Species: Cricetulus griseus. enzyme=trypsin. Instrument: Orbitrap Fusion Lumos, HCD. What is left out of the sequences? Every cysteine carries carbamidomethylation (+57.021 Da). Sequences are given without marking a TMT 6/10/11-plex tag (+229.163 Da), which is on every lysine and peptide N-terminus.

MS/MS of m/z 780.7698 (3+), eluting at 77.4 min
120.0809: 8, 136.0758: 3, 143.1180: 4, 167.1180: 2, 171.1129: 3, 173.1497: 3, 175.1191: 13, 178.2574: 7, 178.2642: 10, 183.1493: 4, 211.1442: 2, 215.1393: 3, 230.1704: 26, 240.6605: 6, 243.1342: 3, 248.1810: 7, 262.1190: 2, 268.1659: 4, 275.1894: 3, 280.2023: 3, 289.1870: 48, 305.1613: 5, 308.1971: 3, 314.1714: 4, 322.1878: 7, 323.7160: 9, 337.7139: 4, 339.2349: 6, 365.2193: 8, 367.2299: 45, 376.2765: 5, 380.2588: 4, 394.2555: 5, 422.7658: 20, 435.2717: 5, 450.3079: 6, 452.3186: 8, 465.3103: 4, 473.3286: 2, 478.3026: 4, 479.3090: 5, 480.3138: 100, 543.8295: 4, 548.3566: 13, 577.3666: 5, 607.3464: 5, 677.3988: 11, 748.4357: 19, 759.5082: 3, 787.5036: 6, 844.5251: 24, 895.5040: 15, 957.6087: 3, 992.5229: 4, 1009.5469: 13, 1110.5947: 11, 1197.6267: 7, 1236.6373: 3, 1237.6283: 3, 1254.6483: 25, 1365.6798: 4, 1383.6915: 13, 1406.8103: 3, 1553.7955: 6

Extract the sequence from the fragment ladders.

The precursor, m/z 780.7698 with charge state 3+, has neutral mass 2339.288 Da.

y series from the C-terminal end, starting value H2O + H+ (19.018):
y1 175.1191: +156.1013 = R
y2 322.1878: +147.0687 = F
y3 435.2717: +113.0839 = L/I
y4 548.3566: +113.0849 = L/I
y5 677.3988: +129.0422 = E
y6 748.4357: +71.0369 = A
y7 895.5040: +147.0683 = F
y8 1009.5469: +114.0429 = N
y9 1110.5947: +101.0478 = T
y10 1197.6267: +87.0320 = S
y11 1254.6483: +57.0216 = G
y12 1383.6915: +129.0432 = E
y14 1553.7955: +170.1040 = a gap (could be A + V, or G + L/I, in either order)
The last y ion falls 786.50 short of MH+, which corresponds to an unread stretch

b ladder as read from the N-terminus, with a proton (1.007) as the base:
b1 367.2299: +366.2226 = H with the terminal +229.16
b2 480.3138: +113.0839 = L/I
b3 577.3666: +97.0528 = P
b5 787.5036: +210.1370 = a gap (could be L/I + P, in either order)
b6 844.5251: +57.0215 = G
b7 957.6087: +113.0836 = L/I

Putting the steps together: HLP{210.1370}GLEGSTNFAELLFR. This is not a full sequence. L = Leu or Ile.

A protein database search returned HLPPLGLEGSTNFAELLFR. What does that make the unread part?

PL accounts for the 210.1370 gap (calc. 210.137).
The peptide's calculated mass is 2339.284 Da.

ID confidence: almost certain
Labelled peaks: 480.3138 [b2], 289.1870 [b3^2], 367.2299 [b1], 230.1704 [whole tag], 1254.6483 [y11], 844.5251 [b6], 422.7658 [b6^2], 748.4357 [y6], 895.5040 [y7], 548.3566 [y4], 1009.5469 [y8], 1383.6915 [y12], 175.1191 [y1], 1110.5947 [y9], 677.3988 [y5], 365.2193 [internal-PPLG], 120.0809 [F immonium], 452.3186 [a2], 1197.6267 [y10], 322.1878 [y2], 1553.7955 [y14], 240.6605 [b2^2], 787.5036 [b5], 339.2349 [a1], 479.3090 [b7^2], 305.1613 [y2-17], 607.3464 [internal-PPLGLE], 435.2717 [y3], 577.3666 [b3], 394.2555 [b5^2], 1365.6798 [y12-18], 268.1659 [internal-PLG], 337.7139 [b4^2], 143.1180 [internal-LG-28], 183.1493 [internal-LP-28], 478.3026 [internal-PPLGL], 543.8295 [b8^2], 992.5229 [y8-17], 314.1714 [internal-AEL], 957.6087 [b7], 1237.6283 [y11-17], 1236.6373 [y11-18], 171.1129 [internal-LG], 759.5082 [a5], 308.1971 [internal-LPP], 243.1342 [internal-LE], 215.1393 [internal-LE-28], 211.1442 [internal-LP], 262.1190 [internal-NF]